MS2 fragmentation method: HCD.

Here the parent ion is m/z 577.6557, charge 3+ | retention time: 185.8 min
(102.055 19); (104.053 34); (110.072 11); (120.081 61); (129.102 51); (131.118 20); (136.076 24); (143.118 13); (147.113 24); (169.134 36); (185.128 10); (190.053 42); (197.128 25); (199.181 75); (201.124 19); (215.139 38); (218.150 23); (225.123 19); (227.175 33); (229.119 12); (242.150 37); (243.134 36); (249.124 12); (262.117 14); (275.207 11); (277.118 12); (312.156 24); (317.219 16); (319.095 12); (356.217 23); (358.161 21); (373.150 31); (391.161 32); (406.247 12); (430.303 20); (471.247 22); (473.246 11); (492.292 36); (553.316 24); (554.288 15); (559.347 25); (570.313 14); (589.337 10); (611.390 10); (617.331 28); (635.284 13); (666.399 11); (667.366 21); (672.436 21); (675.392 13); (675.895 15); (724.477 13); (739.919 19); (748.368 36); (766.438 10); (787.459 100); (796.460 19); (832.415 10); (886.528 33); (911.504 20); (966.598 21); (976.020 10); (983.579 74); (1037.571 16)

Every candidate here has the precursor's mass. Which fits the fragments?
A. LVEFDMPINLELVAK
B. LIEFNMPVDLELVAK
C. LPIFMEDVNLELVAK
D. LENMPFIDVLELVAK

Pick B, LIEFNMPVDLELVAK.

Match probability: 0.99
Assigned peaks: 102.055 is imm(E), 104.053 is imm(M), 120.081 is imm(F), 129.102 is y1-H2O, 147.113 is y1, 169.134 is int. PV-CO, 197.128 is int. PV, 199.181 is a2, 201.124 is y2-NH3, 215.139 is int. IE-CO, 218.150 is y2, 225.123 is int. IE-H2O, 227.175 is b2, 229.119 is int. DL, 243.134 is int. IE, 249.124 is int. EF-CO, 262.117 is int. FN, 277.118 is int. EF, 312.156 is int. PVD, 317.219 is y3, 356.217 is b3, 358.161 is int. DLE, 373.150 is int. EFN-H2O, 391.161 is int. EFN, 430.303 is y4, 471.247 is int. DLEL, 492.292 is y9²⁺, 559.347 is y5, 589.337 is a5, 617.331 is b5, 667.366 is int. PVDLEL, 672.436 is y6, 748.368 is b6, 787.459 is y7, 886.528 is y8, 983.579 is y9